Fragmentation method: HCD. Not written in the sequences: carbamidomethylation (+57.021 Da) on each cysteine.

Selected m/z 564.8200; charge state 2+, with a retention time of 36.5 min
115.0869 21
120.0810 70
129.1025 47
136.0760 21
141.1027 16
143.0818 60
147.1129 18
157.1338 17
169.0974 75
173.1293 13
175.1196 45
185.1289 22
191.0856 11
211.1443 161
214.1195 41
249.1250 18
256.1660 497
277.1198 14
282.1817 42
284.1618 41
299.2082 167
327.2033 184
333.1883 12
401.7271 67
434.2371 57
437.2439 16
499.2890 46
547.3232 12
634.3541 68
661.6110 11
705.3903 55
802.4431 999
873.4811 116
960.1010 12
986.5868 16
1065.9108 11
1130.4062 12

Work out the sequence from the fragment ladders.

Given a precursor m/z of 564.8200 and a charge of 2+, the neutral mass equals 1127.625 Da.

y ladder (C-terminus first), start = water + proton (19.018):
y1 175.1196: +156.1018 = R
y3 333.1883: +158.0687 = a mass that would fit A + S, or G + T
y4 434.2371: +101.0488 = T
y5 547.3232: +113.0861 = L/I
y6 634.3541: +87.0309 = S
y7 705.3903: +71.0362 = A
y8 802.4431: +97.0528 = P
y9 873.4811: +71.0380 = A
From: last y ion; to: whole peptide (MH+); difference: 255.15 = a mass that would fit R + V

b series from the N-terminal end, starting value H+ (1.007):
b2 143.0818: +142.0745 = a gap consistent with A + A
b3 256.1660: +113.0842 = L/I
b4 327.2033: +71.0373 = A

So far the sequence reads {142.0745}LAPASLT{158.0687}R, with masses in place of the unread parts. Leu and Ile weigh the same, so both are written L.

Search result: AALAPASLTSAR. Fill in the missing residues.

AA weighs 142.074, for the gap of 142.0745.
SA weighs 158.069, for the gap of 158.0687.
Its calculated mass is 1127.630 Da, and the precursor gives 1127.625.

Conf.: 0.90
Annotation: {"175.1196": "y(1)", "333.1883": "y(3)", "434.2371": "y(4)", "547.3232": "y(5)", "634.3541": "y(6)", "705.3903": "y(7)", "802.4431": "y(8)", "401.7271": "y(8)++", "873.4811": "y(9)", "437.2439": "y(9)++", "143.0818": "b(2)", "256.1660": "b(3)", "327.2033": "b(4)", "115.0869": "a(2)", "299.2082": "a(4)", "141.1027": "internal AP-CO", "157.1338": "internal AL-CO", "169.0974": "internal AP", "185.1289": "internal AL", "282.1817": "internal LAP"}